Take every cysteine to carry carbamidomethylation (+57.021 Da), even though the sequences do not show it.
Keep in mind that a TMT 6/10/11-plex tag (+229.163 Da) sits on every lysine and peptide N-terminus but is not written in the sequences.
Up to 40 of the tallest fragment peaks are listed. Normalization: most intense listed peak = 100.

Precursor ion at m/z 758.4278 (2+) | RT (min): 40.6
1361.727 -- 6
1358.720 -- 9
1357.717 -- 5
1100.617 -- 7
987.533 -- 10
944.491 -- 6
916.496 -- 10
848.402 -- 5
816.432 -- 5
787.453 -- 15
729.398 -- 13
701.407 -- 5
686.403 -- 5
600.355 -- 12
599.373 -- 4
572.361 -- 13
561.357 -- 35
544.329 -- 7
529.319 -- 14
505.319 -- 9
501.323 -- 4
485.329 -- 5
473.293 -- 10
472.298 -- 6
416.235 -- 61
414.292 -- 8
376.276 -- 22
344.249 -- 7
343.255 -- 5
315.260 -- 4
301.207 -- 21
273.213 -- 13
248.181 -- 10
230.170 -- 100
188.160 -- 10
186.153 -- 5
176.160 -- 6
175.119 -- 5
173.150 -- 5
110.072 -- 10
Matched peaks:
* 175.119 = y1
* 572.361 = y4
* 686.403 = y5
* 916.496 = y7
* 301.207 = b1
* 414.292 = b2
* 485.329 = b3
* 600.355 = b4
* 701.407 = b5
* 944.491 = b7
* 273.213 = a1
* 230.170 = cleaved tag
Possible sequences:
  ALADTENLRQR 99%
Precursor error: +2.8 ppm | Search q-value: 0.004 | Taxon: Mus musculus | Measured neutral mass: 1514.841 Da

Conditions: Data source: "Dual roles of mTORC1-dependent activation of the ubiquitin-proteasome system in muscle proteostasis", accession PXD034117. The sample was obtained from Mus musculus. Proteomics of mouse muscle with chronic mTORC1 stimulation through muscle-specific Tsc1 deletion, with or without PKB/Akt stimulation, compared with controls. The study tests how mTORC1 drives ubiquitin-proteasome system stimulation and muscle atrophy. The sample: material: skeletal muscle. Enzymatic digestion was performed using trypsin. The spectra were recorded on Q Exactive HF.